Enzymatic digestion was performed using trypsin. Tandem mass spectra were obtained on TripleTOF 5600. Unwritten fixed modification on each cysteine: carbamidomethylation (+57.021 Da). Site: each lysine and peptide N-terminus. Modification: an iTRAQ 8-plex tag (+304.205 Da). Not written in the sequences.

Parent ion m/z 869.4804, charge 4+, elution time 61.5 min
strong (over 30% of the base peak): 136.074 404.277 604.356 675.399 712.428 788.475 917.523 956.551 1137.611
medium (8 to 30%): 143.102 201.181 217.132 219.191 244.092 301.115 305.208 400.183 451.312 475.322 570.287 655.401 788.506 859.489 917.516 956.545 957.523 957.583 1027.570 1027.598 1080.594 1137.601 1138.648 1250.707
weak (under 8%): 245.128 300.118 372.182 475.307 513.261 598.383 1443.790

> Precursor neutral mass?
Evaluating 4 × (m/z − 1.00728) gives 3473.892 Da.

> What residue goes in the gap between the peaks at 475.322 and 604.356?
Spacing 129.034 -> glutamate (E), residue mass 129.043.

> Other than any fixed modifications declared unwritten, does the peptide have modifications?
No.

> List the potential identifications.
VAEALEYGLVGINEGVISTEVAPFGGFK
Est. probability: 0.99

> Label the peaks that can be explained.
136.074 imm(Y)
217.132 int. PF-CO
244.092 int. NE
245.128 int. PF
301.115 int. NEG
400.183 int. NEGV
404.277 b1
451.312 y1
475.322 b2
598.383 y2
604.356 b3
655.401 y3
675.399 b4
712.428 y4
788.475 b5
859.489 y5
917.523 b6
956.551 y6
1027.598 y7
1080.594 b7
1137.611 b8
1250.707 b9
1443.790 y11

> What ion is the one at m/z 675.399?
m/z 675.399 is identified as b4, representing the first 4 residues (VAEA), charge 1+.